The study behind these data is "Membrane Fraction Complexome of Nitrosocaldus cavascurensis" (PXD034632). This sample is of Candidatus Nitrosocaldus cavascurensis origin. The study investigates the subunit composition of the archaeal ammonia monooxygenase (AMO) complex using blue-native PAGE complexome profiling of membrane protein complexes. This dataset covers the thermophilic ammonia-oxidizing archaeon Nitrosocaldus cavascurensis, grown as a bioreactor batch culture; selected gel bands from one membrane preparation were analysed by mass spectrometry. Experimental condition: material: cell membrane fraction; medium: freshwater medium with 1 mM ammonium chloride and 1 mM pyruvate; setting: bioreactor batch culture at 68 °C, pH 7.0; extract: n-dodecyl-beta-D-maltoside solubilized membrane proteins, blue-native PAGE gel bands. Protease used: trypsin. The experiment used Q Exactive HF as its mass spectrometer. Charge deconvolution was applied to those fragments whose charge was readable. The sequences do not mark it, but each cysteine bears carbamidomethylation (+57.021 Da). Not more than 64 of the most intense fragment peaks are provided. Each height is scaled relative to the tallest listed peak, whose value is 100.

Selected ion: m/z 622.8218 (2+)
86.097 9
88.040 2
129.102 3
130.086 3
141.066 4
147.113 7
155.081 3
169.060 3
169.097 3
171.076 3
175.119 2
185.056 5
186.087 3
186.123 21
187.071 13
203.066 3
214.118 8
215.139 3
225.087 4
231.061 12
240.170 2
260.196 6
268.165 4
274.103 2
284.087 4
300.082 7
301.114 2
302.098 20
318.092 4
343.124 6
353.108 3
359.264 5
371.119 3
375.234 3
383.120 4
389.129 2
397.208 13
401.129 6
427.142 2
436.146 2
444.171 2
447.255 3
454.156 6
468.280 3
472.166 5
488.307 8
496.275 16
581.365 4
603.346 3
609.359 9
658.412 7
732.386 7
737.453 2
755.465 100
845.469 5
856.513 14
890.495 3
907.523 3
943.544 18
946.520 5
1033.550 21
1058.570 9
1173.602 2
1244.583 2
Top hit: AN[+0.9840]DSTPGIEVLK - 0.99
Elemental formula: C53H89N13O21
Calculated monoisotopic mass: 1243.6296 Da
Share of listed intensity explained: 68%
Bonds covered: 10 of 11
Species: Candidatus Nitrosocaldus
Neutral mass: 1243.629 Da
Fragment ions:
147.11 → y1
260.20 → y2
359.26 → y3
488.31 → y4
658.41 → y6
755.47 → y7
856.51 → y8
943.54 → y9
1058.57 → y10
1173.60 → y11
187.07 → b2
302.10 → b3
389.13 → b4
129.10 → y1-H2O
130.09 → y1-NH3
737.45 → y7-H2O
169.06 → b2-H2O
284.09 → b3-H2O
371.12 → b4-H2O
472.17 → b5-H2O
274.10 → a3
155.08 → int. PG
185.06 → int. DS-H2O
203.07 → int. DS
231.06 → int. N[+0.9840]D
268.17 → int. PGI
300.08 → int. N[+0.9840]DS-H2O
318.09 → int. N[+0.9840]DS
397.21 → int. PGIE
496.28 → int. PGIEV
609.36 → int. PGIEVL
86.10 → Imm-L/I
88.04 → Imm-D